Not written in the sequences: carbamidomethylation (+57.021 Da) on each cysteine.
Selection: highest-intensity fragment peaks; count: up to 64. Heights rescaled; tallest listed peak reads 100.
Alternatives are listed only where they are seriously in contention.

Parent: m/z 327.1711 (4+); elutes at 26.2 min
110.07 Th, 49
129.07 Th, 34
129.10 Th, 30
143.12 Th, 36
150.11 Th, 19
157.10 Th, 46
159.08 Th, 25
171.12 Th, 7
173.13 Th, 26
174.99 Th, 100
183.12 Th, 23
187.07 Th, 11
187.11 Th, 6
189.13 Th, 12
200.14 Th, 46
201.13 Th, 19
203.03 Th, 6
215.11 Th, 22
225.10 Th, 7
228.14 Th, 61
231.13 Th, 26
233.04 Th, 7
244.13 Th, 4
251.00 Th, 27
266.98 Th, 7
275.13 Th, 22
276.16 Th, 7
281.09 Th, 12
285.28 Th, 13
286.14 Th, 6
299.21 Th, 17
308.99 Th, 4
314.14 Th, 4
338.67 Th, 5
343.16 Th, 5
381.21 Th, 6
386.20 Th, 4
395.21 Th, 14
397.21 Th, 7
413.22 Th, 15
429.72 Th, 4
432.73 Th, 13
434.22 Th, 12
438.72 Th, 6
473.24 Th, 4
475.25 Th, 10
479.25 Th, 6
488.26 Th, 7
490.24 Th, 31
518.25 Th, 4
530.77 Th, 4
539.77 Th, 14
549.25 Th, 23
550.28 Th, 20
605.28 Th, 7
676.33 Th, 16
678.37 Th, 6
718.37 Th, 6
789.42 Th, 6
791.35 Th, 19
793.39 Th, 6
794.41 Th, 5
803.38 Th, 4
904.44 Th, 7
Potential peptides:
#1 VGAVDADKHHSLG 0.99
Modifications: none | Chemical formula: C55H88N18O19 | Monoisotopic mass: 1304.6473 Da | Share of listed intensity explained: 40% | Organism: Homo sapiens
Fragment ions:
110.07 Th, 49 [immonium H]
129.07 Th, 34 [?]
129.10 Th, 30 [a2]
143.12 Th, 36 [?]
150.11 Th, 19 [?]
157.10 Th, 46 [b2]
159.08 Th, 25 [?]
171.12 Th, 7 [y2-H2O]
173.13 Th, 26 [?]
174.99 Th, 100 [?]
183.12 Th, 23 [?]
187.07 Th, 11 [?]
187.11 Th, 6 [?]
189.13 Th, 12 [y2]
200.14 Th, 46 [a3]
201.13 Th, 19 [?]
203.03 Th, 6 [?]
215.11 Th, 22 [?]
225.10 Th, 7 [?]
228.14 Th, 61 [b3]
231.13 Th, 26 [?]
233.04 Th, 7 [?]
244.13 Th, 4 [?]
251.00 Th, 27 [?]
266.98 Th, 7 [?]
275.13 Th, 22 [?]
276.16 Th, 7 [y3]
281.09 Th, 12 [?]
285.28 Th, 13 [?]
286.14 Th, 6 [int(AVD)]
299.21 Th, 17 [?]
308.99 Th, 4 [?]
314.14 Th, 4 [?]
338.67 Th, 5 [?]
343.16 Th, 5 [int(GAVD)]
381.21 Th, 6 [?]
386.20 Th, 4 [?]
395.21 Th, 14 [y4-H2O]
397.21 Th, 7 [y7++]
413.22 Th, 15 [y4]
429.72 Th, 4 [?]
432.73 Th, 13 [y8++]
434.22 Th, 12 [?]
438.72 Th, 6 [b9-NH3++]
473.24 Th, 4 [?]
475.25 Th, 10 [int(HHSL)]
479.25 Th, 6 [?]
488.26 Th, 7 [?]
490.24 Th, 31 [y9++]
518.25 Th, 4 [int(DKHH)]
530.77 Th, 4 [y10-H2O++]
539.77 Th, 14 [y10++]
549.25 Th, 23 [?]
550.28 Th, 20 [y5]
605.28 Th, 7 [?]
676.33 Th, 16 [?]
678.37 Th, 6 [y6]
718.37 Th, 6 [?]
789.42 Th, 6 [?]
791.35 Th, 19 [?]
793.39 Th, 6 [y7]
794.41 Th, 5 [?]
803.38 Th, 4 [?]
904.44 Th, 7 [?]

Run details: Sample from Homo sapiens. Fragment ions were generated by HCD.